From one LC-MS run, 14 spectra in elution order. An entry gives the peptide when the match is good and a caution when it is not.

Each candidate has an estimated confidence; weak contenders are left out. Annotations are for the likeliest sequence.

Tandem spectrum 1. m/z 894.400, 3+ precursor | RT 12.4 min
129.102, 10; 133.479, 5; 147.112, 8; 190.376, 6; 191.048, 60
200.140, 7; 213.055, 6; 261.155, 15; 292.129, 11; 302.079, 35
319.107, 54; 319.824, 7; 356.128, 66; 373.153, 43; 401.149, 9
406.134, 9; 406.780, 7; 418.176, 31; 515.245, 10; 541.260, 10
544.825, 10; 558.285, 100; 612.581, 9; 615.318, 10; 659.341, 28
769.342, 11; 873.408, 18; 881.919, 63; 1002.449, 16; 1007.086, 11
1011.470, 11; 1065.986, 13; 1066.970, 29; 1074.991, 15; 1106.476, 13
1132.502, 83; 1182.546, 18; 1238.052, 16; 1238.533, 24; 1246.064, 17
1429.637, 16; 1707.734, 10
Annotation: 129.102 (y1-H2O), 147.112 (y1), 191.048 (b1), 261.155 (y2), 302.079 (b2-NH3), 319.107 (b2), 401.149 (b3-NH3), 418.176 (b3), 541.260 (y5-NH3), 558.285 (y5), 659.341 (y6), 873.408 (y15-NH3++), 881.919 (y15++), 1002.449 (y17-NH3++), 1065.986 (y18-H2O++), 1074.991 (y18++), 1132.502 (y19++), 1246.064 (y21++), 1429.637 (y12)
Candidates: {"(+43.01)-M(+15.99)QVDQEEPHVEEQQQQTPAENK": "probable, 90%"}

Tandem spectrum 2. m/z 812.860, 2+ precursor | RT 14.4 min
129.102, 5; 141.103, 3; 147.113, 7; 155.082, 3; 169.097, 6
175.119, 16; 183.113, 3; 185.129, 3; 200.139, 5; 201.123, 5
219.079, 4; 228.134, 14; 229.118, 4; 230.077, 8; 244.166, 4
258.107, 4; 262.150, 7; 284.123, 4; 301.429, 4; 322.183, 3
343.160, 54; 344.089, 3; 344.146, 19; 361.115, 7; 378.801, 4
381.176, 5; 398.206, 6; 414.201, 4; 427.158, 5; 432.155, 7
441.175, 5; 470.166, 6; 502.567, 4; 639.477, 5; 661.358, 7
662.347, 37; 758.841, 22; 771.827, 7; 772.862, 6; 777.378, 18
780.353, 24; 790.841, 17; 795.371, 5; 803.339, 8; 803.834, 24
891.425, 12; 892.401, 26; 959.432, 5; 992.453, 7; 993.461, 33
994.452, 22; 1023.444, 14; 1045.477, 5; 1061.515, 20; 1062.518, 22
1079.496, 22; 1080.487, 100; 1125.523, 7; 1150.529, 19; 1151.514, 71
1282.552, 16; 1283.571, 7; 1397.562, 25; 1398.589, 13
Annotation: 175.119 (y1), 200.139 (a2), 228.134 (b2), 230.077 (int(ND)), 262.150 (y2), 343.160 (b3), 361.115 (int(NDM)), 432.155 (int(NDMA)), 662.347 (y6), 777.378 (y7), 892.401 (y8), 993.461 (y9), 1080.487 (y10), 1151.514 (y11), 1282.552 (y12), 1397.562 (y13)
Candidates: {"LNDMASTDDGTLQ(+0.98)SR": "secure, 99%"}

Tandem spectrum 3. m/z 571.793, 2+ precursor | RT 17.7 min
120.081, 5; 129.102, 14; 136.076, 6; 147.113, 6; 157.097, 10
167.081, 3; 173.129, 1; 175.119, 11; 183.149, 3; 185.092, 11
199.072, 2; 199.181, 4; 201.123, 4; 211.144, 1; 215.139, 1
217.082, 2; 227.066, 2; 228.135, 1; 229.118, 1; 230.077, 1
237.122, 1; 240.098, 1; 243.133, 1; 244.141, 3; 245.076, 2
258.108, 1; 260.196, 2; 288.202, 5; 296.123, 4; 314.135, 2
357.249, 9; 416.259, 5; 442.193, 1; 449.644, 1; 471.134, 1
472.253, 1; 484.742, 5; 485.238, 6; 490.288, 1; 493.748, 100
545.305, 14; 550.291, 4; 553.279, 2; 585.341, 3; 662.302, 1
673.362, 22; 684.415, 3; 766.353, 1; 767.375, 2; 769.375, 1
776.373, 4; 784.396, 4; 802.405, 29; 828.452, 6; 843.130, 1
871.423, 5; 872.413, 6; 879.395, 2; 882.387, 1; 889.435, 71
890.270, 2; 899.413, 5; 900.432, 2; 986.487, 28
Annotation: 129.102 (a1), 157.097 (b1), 167.081 (int(PS-H2O)), 175.119 (y1), 185.092 (int(PS)), 199.072 (int(SE-H2O)), 217.082 (int(SE)), 240.098 (int(EQ-H2O)), 258.108 (int(EQ)), 288.202 (y2), 296.123 (int(PSE-H2O)), 314.135 (int(PSE)), 416.259 (y3), 442.193 (int(PSEQ)), 484.742 (y8-H2O++), 485.238 (y8-NH3++), 493.748 (y8++), 545.305 (y4), 673.362 (y5), 784.396 (y6-H2O), 802.405 (y6), 871.423 (y7-H2O), 872.413 (y7-NH3), 889.435 (y7), 986.487 (y8)
Candidates: {"(+43.01)-IPSEQEQLR": "secure, 99%"}

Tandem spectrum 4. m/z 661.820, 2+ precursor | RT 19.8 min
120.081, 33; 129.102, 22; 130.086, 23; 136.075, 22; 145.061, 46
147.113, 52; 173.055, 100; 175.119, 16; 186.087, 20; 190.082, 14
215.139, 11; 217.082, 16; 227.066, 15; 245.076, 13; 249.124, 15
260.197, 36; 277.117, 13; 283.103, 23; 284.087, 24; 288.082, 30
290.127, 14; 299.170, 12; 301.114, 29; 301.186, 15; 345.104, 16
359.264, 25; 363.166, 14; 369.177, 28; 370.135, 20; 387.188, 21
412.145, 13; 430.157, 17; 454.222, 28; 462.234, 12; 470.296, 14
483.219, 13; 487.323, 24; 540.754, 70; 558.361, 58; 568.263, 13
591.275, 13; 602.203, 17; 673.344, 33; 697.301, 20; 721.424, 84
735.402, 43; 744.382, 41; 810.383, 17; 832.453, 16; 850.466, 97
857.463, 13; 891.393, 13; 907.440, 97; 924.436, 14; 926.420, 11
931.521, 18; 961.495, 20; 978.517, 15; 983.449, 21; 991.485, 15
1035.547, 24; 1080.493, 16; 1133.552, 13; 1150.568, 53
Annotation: 129.102 (y1-H2O), 130.086 (y1-NH3), 136.075 (imm(Y)), 145.061 (a1), 147.113 (y1), 173.055 (b1), 186.087 (int(GQ)), 260.197 (y2), 288.082 (b2), 299.170 (int(AQV)), 301.114 (int(DGQ)), 345.104 (b3), 359.264 (y3), 363.166 (int(YAQ)), 430.157 (int(DGQE)), 462.234 (int(YAQV)), 470.296 (y4-NH3), 487.323 (y4), 558.361 (y5), 602.203 (b5), 721.424 (y6), 832.453 (y7-H2O), 850.466 (y7), 961.495 (y8-NH3), 978.517 (y8), 1035.547 (y9), 1133.552 (y10-NH3), 1150.568 (y10)
Candidates: {"(+43.01)-EDGQEYAQVIK": "probable, 90%"}

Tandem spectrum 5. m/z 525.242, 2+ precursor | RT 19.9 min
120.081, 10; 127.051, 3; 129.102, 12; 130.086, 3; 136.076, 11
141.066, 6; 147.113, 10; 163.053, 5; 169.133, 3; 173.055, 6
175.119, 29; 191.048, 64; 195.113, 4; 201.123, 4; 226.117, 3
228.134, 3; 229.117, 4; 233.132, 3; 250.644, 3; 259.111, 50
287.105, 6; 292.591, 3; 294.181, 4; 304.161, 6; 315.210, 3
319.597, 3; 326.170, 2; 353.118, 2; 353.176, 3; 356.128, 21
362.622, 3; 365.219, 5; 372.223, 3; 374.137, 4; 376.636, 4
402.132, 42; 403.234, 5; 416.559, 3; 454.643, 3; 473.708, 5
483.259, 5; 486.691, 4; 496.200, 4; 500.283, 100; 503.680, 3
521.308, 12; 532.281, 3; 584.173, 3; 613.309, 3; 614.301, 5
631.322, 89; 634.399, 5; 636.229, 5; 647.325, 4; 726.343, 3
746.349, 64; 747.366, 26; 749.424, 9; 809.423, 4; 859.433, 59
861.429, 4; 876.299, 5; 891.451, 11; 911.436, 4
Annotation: 163.053 (a1), 175.119 (y1), 191.048 (b1), 201.123 (int(ID-CO)), 229.117 (int(ID)), 250.644 (y4++), 304.161 (y2), 326.170 (int(PVE)), 403.234 (y3), 483.259 (y4-NH3), 500.283 (y4), 613.309 (y5-H2O), 614.301 (y5-NH3), 631.322 (y5), 746.349 (y6), 859.433 (y7)
Candidates: {"(+43.01)-M(+15.99)IDMPVER": "secure, 99%"}

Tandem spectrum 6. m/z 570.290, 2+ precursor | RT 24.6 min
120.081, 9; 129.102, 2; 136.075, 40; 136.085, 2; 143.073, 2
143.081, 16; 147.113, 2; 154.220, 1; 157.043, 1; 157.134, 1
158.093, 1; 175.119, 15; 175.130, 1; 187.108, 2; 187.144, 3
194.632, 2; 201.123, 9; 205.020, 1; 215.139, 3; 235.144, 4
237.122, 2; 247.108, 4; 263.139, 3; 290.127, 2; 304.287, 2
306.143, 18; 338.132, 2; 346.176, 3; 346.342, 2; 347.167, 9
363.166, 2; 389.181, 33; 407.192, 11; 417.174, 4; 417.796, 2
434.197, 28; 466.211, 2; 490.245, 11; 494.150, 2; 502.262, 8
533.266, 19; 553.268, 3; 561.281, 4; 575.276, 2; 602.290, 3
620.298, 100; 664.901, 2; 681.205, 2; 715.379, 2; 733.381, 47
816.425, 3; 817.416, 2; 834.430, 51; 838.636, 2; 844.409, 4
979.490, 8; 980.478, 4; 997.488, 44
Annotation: 136.075 (imm(Y)), 143.081 (b1), 158.093 (y1-NH3), 175.119 (y1), 187.108 (int(SV)), 187.144 (int(TL-CO)), 201.123 (int(LS)), 215.139 (int(TL)), 306.143 (b2), 347.167 (y3), 389.181 (b3-H2O), 407.192 (b3), 417.174 (y4-NH3), 434.197 (y4), 490.245 (y9-H2O++), 502.262 (b4-H2O), 533.266 (y5), 561.281 (precursor-H2O++), 602.290 (y6-H2O), 620.298 (y6), 715.379 (y7-H2O), 733.381 (y7), 816.425 (y8-H2O), 834.430 (y8), 979.490 (y9-H2O), 997.488 (y9)
Candidates: {"(+43.01)-VYTLSVSGDR": "secure, 99%"}

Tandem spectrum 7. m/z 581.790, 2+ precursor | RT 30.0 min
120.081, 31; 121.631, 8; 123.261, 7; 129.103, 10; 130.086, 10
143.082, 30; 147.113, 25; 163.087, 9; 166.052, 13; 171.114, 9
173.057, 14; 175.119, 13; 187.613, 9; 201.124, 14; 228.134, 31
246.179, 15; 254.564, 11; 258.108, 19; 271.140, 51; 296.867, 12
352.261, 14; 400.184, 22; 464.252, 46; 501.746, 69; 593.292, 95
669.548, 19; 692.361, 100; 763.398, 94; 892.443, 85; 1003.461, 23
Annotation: 129.103 (y1-H2O), 130.086 (y1-NH3), 143.082 (b1), 147.113 (y1), 171.114 (int(AV)), 246.179 (y2), 258.108 (int(QE)), 271.140 (b2), 400.184 (b3), 464.252 (y4), 501.746 (y9-H2O++), 593.292 (y5), 692.361 (y6), 763.398 (y7), 892.443 (y8), 1003.461 (y9-NH3)
Candidates: {"(+43.01)-VQEAVESMVK": "secure, 99%"}

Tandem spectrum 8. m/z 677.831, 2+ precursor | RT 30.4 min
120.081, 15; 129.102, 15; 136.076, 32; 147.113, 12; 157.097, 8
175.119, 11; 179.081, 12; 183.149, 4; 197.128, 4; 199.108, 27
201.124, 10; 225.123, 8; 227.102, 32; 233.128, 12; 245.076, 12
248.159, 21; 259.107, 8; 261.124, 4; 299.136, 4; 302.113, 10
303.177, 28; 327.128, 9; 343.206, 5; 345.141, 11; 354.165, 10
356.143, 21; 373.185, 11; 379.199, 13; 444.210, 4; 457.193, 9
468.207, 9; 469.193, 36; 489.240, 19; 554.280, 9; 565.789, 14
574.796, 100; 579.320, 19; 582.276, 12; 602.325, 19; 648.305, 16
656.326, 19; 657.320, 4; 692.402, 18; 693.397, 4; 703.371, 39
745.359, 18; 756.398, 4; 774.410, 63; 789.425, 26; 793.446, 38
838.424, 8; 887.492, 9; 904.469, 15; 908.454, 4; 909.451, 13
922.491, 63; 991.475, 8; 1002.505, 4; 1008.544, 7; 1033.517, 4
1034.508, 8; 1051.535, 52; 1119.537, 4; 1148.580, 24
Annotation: 129.102 (y1-H2O), 136.076 (imm(Y)), 147.113 (y1), 179.081 (a1), 199.108 (int(PE-CO)), 201.124 (int(LS)), 227.102 (int(PE)), 248.159 (y2), 356.143 (int(PEE)), 379.199 (y3), 457.193 (int(PEET)), 565.789 (y10-H2O++), 574.796 (y10++), 579.320 (y5), 692.402 (y6), 793.446 (y7), 904.469 (y8-H2O), 922.491 (y8), 1033.517 (y9-H2O), 1034.508 (y9-NH3), 1051.535 (y9), 1148.580 (y10)
Candidates: {"(+43.01)-YPEETLSLMTK": "secure, 99%"}

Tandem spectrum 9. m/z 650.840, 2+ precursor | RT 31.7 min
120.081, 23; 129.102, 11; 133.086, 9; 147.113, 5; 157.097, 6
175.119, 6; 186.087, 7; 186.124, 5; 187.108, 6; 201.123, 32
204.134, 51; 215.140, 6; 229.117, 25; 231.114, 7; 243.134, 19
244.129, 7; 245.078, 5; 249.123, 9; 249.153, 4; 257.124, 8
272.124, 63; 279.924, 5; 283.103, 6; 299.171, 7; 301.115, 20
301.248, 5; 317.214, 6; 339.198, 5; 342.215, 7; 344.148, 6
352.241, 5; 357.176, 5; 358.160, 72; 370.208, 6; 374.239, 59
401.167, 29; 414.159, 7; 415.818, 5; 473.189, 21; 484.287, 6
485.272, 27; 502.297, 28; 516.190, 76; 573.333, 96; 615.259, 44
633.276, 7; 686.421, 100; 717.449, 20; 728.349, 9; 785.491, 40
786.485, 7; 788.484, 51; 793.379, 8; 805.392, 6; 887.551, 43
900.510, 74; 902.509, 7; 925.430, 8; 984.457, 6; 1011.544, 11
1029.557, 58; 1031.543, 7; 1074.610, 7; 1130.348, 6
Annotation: 129.102 (y1-H2O), 147.113 (y1), 186.087 (int(QG)), 186.124 (y2-H2O), 187.108 (y2-NH3), 204.134 (y2), 215.140 (int(IE-CO)), 243.134 (int(IE)), 244.129 (a2), 245.078 (int(ED)), 257.124 (int(AQG)), 272.124 (b2), 299.171 (int(QGI)), 317.214 (y3), 358.160 (int(IED)), 370.208 (int(IAQG)), 374.239 (y4), 401.167 (b3), 485.272 (y5-NH3), 502.297 (y5), 516.190 (b4), 573.333 (y6), 615.259 (b5), 686.421 (y7), 728.349 (b6), 785.491 (y8), 900.510 (y9), 984.457 (b9), 1011.544 (y10-H2O), 1029.557 (y10)
Candidates: {"(+43.01)-N(+0.98)IEDVIAQGIGK": "secure, 99%"}

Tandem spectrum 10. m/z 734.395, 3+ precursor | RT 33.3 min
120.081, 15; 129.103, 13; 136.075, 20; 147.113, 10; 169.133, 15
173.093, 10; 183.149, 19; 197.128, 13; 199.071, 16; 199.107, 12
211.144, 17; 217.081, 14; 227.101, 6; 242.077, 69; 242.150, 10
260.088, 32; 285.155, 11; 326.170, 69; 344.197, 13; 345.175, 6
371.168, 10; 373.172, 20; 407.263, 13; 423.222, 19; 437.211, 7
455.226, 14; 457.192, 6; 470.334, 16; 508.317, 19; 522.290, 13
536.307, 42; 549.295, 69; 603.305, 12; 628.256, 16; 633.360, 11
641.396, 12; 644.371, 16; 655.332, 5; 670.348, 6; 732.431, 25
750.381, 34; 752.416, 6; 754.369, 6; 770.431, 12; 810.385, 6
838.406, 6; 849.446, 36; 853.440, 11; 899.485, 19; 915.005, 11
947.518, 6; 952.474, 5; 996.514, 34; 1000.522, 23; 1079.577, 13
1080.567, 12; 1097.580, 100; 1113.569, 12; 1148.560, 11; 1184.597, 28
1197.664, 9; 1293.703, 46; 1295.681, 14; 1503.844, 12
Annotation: 129.103 (y1-H2O), 147.113 (y1), 169.133 (int(PV-CO)), 183.149 (int(LP-CO)), 197.128 (int(PV)), 199.107 (int(PT)), 211.144 (int(LP)), 242.077 (b2-H2O), 260.088 (b2), 326.170 (int(PLD)), 345.175 (a3), 373.172 (b3), 407.263 (int(PLPV)), 423.222 (int(PLDP)), 457.192 (int(PTEE)), 470.334 (y4), 536.307 (int(PLDPL)), 549.295 (y10++), 628.256 (int(PTEEGN)), 633.360 (int(PLDPLP)), 641.396 (y6), 752.416 (y14++), 770.431 (y7), 899.485 (y8), 915.005 (y17++), 1000.522 (y9), 1079.577 (y10-H2O), 1080.567 (y10-NH3), 1097.580 (y10), 1293.703 (y12), 1503.844 (y14)
Candidates: {"(+43.01)-SELPLDPLPVPTEEGNPLLK": "secure, 99%"}

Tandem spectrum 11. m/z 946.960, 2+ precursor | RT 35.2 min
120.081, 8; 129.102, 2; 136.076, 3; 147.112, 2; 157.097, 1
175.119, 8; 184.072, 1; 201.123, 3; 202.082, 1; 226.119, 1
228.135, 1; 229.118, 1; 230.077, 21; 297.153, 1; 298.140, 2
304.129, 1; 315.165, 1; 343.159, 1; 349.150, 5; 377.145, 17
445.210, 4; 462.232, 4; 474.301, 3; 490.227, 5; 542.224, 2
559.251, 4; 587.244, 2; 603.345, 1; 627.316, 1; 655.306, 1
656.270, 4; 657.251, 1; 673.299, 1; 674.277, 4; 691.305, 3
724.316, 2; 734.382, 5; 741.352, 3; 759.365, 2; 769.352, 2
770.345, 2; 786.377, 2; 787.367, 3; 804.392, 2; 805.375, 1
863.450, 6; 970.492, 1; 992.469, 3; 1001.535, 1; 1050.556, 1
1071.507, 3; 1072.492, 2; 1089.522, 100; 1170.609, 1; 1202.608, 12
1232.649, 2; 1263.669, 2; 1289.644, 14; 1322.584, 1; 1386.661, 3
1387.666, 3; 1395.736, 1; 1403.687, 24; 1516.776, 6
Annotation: 120.081 (imm(F)), 175.119 (y1), 201.123 (int(SL)), 202.082 (a2), 228.135 (int(LN)), 230.077 (b2), 297.153 (int(LNS-H2O)), 315.165 (int(LNS)), 349.150 (a3), 377.145 (b3), 462.232 (a4), 474.301 (y4), 490.227 (b4), 587.244 (b5-NH3), 603.345 (y5), 673.299 (b6-H2O), 674.277 (b6-NH3), 691.305 (b6), 734.382 (y6), 786.377 (b7-H2O), 787.367 (b7-NH3), 804.392 (b7), 992.469 (y8), 1071.507 (y9-H2O), 1072.492 (y9-NH3), 1089.522 (y9), 1202.608 (y10), 1289.644 (y11), 1386.661 (y12-NH3), 1387.666 (y12-NH3 isotope), 1403.687 (y12), 1516.776 (y13)
Candidates: {"NN(+0.98)FLNSLPEEMESLVR": "favoured, 80%", "N(+0.98)NFLNSLPEEMESLVR": "outside chance, 20%"}
The fragments leave the site open.

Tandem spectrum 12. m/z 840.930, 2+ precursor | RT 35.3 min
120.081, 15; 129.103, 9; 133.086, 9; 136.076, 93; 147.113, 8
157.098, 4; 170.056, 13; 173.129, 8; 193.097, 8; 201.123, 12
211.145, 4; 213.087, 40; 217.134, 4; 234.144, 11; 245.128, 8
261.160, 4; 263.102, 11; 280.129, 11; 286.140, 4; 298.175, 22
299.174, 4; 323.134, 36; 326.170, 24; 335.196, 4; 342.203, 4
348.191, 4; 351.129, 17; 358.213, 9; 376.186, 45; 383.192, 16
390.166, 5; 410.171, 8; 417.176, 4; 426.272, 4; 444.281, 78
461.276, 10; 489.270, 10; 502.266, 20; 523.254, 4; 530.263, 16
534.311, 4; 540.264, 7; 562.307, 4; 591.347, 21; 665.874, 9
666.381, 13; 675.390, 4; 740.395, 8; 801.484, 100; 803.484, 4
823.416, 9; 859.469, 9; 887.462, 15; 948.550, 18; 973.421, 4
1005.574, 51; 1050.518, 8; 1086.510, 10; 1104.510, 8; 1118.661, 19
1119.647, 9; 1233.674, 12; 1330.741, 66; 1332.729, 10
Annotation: 120.081 (imm(F)), 129.103 (y1-H2O), 136.076 (imm(Y)), 147.113 (y1), 170.056 (b2-H2O), 173.129 (int(LS-CO)), 201.123 (int(LS)), 211.145 (int(PL)), 213.087 (int(PD)), 217.134 (int(FP-CO)), 234.144 (y2), 245.128 (int(FP)), 261.160 (int(LF)), 286.140 (int(DIG)), 298.175 (int(PLS)), 323.134 (a3), 326.170 (int(PDI)), 351.129 (b3), 358.213 (int(FPL)), 383.192 (int(PDIG)), 426.272 (y4-H2O), 444.281 (y4), 530.263 (int(PDIGF)), 591.347 (y5), 665.874 (y12++), 666.381 (y12++ isotope), 801.484 (y7), 948.550 (y8), 1005.574 (y9), 1118.661 (y10), 1233.674 (y11), 1330.741 (y12)
Candidates: {"(+43.01)-SGYPDIGFPLFPLSK": "secure, 99%"}

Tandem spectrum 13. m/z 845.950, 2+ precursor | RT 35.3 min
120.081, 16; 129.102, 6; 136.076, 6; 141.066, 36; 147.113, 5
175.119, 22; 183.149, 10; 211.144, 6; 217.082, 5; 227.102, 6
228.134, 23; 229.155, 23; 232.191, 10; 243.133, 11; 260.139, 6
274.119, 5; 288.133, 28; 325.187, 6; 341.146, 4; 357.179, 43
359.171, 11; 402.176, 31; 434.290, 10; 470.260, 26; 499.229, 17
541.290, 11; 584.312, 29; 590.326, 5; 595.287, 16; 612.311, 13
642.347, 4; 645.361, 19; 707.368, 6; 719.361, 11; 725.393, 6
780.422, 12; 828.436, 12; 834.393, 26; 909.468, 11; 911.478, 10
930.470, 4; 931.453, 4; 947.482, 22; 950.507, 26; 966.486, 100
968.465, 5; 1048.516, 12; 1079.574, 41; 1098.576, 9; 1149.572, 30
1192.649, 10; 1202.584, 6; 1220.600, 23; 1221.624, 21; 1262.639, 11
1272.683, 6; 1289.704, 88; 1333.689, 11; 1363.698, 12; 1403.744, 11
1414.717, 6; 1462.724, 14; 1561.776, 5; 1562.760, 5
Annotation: 120.081 (imm(F)), 136.076 (imm(Y)), 141.066 (b1), 175.119 (y1), 183.149 (int(PL-CO)), 211.144 (int(PL)), 243.133 (int(EL)), 260.139 (a2), 288.133 (b2), 325.187 (int(NPL)), 359.171 (int(FNP)), 402.176 (b3), 499.229 (b4), 595.287 (b5-NH3), 612.311 (b5), 645.361 (y11++), 725.393 (b6), 780.422 (y6), 909.468 (y7), 966.486 (y8), 1079.574 (y9), 1192.649 (y10), 1272.683 (y11-NH3), 1289.704 (y11), 1403.744 (y12)
Candidates: {"(+43.01)-PFNPLLGETYELVR": "probable, 90%"}

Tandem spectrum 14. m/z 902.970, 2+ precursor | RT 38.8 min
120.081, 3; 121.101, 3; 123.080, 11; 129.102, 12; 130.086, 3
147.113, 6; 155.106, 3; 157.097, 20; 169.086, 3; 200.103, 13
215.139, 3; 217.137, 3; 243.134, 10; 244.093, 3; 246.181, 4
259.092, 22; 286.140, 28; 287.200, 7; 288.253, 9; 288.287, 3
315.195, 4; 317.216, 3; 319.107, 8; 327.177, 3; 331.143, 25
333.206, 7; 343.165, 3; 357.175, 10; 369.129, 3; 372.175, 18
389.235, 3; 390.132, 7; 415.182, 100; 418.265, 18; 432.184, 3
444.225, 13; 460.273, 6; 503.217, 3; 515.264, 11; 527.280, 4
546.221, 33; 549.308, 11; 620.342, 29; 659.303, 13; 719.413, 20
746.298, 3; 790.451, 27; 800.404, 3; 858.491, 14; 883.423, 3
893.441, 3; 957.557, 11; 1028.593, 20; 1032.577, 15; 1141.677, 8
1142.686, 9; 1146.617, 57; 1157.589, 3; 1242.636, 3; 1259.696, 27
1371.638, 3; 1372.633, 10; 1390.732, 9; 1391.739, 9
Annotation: 129.102 (a1), 130.086 (y1-NH3), 147.113 (y1), 157.097 (b1), 215.139 (int(EL-CO)), 243.134 (int(EL)), 244.093 (int(NE)), 246.181 (y2), 259.092 (int(EE)), 286.140 (b2), 317.216 (y3), 357.175 (int(INE)), 390.132 (int(EEM)), 415.182 (b3), 418.265 (y4), 503.217 (int(EEMI)), 546.221 (b4), 549.308 (y5), 620.342 (y6), 659.303 (b5), 719.413 (y7), 790.451 (y8), 1032.577 (y10), 1146.617 (y11), 1259.696 (y12), 1390.732 (y13), 1391.739 (y13 isotope)
Candidates: {"(+43.01)-LEEMINELAVAMTAVK": "probable, 90%"}

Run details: Derived from Homo sapiens. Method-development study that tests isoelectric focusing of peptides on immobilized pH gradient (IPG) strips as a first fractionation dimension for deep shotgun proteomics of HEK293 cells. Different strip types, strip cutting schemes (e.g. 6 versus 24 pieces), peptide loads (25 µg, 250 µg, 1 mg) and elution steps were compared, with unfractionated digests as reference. Protease used: trypsin. The method of fragmentation was HCD.